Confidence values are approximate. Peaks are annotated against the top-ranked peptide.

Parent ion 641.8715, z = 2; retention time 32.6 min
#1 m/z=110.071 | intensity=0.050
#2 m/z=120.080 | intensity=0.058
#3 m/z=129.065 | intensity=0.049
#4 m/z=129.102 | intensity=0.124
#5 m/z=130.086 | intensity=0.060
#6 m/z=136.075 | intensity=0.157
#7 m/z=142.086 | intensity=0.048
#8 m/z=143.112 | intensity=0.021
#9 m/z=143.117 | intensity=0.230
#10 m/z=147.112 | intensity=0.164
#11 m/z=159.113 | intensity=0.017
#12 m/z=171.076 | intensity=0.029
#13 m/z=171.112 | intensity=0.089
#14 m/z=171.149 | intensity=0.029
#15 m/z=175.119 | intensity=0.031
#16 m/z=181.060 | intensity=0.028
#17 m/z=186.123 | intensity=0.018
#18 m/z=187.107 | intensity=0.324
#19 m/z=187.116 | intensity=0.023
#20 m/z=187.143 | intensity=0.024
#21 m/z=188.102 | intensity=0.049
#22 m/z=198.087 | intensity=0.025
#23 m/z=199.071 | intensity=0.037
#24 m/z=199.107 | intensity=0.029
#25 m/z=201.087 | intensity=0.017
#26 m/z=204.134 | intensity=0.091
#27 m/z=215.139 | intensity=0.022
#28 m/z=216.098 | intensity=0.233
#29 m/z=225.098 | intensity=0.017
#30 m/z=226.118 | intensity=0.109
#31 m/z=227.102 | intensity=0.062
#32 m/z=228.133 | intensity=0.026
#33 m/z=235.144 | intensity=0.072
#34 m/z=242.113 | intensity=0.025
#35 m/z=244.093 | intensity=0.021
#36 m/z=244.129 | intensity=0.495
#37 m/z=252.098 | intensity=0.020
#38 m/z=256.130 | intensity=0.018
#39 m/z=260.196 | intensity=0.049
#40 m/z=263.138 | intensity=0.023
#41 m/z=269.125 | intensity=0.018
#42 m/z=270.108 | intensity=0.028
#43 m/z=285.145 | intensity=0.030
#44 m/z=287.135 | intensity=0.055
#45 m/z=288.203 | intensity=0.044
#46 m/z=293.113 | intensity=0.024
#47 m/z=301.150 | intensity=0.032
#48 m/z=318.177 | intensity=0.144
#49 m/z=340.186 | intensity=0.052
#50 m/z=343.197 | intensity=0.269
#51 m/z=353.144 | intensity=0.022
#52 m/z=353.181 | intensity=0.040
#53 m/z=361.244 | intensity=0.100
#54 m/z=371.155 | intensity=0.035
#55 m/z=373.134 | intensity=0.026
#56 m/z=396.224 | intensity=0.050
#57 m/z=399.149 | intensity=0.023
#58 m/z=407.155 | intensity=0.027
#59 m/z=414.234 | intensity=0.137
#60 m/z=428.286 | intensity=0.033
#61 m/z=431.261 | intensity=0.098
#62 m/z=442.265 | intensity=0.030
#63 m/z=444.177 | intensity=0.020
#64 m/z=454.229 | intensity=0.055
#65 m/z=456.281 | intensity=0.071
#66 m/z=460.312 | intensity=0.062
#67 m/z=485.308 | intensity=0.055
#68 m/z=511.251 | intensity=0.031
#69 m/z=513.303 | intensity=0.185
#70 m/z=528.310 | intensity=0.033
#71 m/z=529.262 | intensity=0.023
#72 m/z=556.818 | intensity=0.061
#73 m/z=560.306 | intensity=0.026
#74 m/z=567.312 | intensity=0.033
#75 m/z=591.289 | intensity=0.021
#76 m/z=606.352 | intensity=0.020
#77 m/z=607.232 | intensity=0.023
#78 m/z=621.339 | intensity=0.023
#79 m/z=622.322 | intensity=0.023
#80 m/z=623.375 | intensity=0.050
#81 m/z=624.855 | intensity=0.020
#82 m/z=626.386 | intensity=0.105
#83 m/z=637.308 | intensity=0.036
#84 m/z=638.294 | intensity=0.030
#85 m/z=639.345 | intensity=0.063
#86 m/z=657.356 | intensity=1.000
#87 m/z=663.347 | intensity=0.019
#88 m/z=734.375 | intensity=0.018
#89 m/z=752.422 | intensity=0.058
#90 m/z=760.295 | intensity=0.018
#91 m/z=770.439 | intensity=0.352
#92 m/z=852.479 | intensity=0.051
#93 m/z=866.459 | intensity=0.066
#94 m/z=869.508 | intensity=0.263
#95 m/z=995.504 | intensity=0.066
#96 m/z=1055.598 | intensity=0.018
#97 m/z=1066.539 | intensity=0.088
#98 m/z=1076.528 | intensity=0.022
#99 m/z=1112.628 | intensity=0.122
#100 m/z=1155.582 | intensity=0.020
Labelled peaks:
147.112  y(1)
204.134  y(2)
318.177  y(3)
431.261  y(4)
560.306  y(5)
657.356  y(6)
770.439  y(7)
869.508  y(8)
528.310  y(9)++
1112.628  y(10)
556.818  y(10)++
606.352  y(11)++
171.112  b(2)
228.133  b(3)
414.234  b(4)
513.303  b(5)
626.386  b(6)
852.479  b(8)
129.102  y(1)-H2O
130.086  y(1)-NH3
186.123  y(2)-H2O
187.107  y(2)-NH3
301.150  y(3)-NH3
639.345  y(6)-H2O
752.422  y(7)-H2O
396.224  b(4)-H2O
143.117  a(2)
485.308  a(5)
199.107  int. PE-CO
227.102  int. PE
244.129  int. GK[+58.0055]
340.186  int. IPE
343.197  int. VGK[+58.0055]
442.265  int. VGK[+58.0055]V
454.229  int. PELN
456.281  int. GK[+58.0055]VI
511.251  int. PELNG
Ranking: {"AVGK[+58.0055]VIPELNGK": 0.75}
Observed mass: 1281.728 Da

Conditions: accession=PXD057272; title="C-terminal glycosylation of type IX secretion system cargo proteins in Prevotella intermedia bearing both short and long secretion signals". The biological material was derived from Prevotella intermedia ATCC 25611 = DSM 20706. Sample conditions: strain: ATCC 25611; medium: brain-heart infusion and tryptic soy broth with hemin, vitamin K and cysteine; time: 24 h growth. Proteolysis was carried out with trypsin. MS used: Orbitrap Fusion Lumos.